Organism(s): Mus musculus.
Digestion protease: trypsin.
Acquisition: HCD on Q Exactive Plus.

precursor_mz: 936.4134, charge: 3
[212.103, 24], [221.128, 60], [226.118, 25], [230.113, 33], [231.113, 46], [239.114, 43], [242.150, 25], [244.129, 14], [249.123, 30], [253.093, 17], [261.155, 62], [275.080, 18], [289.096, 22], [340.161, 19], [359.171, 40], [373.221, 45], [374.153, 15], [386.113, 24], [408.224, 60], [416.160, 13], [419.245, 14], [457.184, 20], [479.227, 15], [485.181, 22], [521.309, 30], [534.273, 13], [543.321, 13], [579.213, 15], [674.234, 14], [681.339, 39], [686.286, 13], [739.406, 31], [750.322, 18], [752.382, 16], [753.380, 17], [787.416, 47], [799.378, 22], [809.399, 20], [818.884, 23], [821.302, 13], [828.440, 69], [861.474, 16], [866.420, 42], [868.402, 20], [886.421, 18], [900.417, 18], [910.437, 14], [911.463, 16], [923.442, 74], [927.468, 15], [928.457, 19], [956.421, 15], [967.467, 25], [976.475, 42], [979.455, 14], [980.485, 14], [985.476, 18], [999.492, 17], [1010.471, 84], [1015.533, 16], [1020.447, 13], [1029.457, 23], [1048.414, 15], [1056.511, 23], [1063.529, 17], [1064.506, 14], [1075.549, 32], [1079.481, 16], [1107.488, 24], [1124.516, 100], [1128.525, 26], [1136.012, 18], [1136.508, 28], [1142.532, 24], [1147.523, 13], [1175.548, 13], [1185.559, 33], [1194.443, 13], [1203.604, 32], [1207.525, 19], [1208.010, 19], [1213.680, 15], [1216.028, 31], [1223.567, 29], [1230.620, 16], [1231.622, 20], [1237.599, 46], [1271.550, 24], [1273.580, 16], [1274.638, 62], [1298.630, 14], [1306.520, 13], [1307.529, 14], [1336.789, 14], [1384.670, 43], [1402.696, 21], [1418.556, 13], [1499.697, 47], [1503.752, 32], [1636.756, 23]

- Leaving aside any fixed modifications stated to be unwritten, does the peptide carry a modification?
  Yes: carbamidomethylation on C4 and carbamidomethylation on C20.

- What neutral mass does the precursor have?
  The calculation (m/z − 1.00728) × 3 returns 2806.218 Da.

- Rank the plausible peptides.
  FTQC[+57.0215]NVEEYHDFLNSGGGAC[+57.0215]LFNK [almost certain, 99%]

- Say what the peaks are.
  m/z 1124.52: y(11)+
m/z 1010.47: y(10)+
m/z 923.44: y(9)+
m/z 261.16: y(2)+
m/z 221.13: a(2)+
m/z 408.22: y(3)+
m/z 1499.70: y(14)+
m/z 231.11: b(2)-H2O+
m/z 1237.60: y(12)+
m/z 1384.67: y(13)+
m/z 866.42: y(8)+
m/z 359.17: b(3)-H2O+
m/z 681.34: y(5)+
m/z 230.11: int(TQ)
m/z 1216.03: y(21)++
m/z 521.31: y(4)+
m/z 249.12: b(2)+
m/z 1136.51: y(20)++ isotope
m/z 1107.49: y(11)-NH3+
m/z 1271.55: y(22)-NH3++
m/z 212.10: int(TQ-H2O)
m/z 1636.76: y(15)+
m/z 818.88: y(15)++
m/z 1029.46: y(18)++
m/z 289.10: int(QC[+57.0215])
m/z 809.40: y(7)+
m/z 1207.53: y(21)-NH3++
m/z 275.08: int(C[+57.0215]N)
m/z 1136.01: y(20)++
m/z 750.32: b(6)+
m/z 900.42: y(16)++
m/z 253.09: int(HD)
m/z 752.38: y(6)+
m/z 374.15: int(C[+57.0215]NV)
m/z 956.42: y(17)-NH3++
m/z 244.13: y(2)-NH3+
m/z 1020.45: y(18)-H2O++
m/z 416.16: int(YHD)

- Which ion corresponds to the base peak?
  At m/z 1124.516 the ion is y(11)+, which denotes the last 11 residues (NSGGGACLFNK), charge 1+.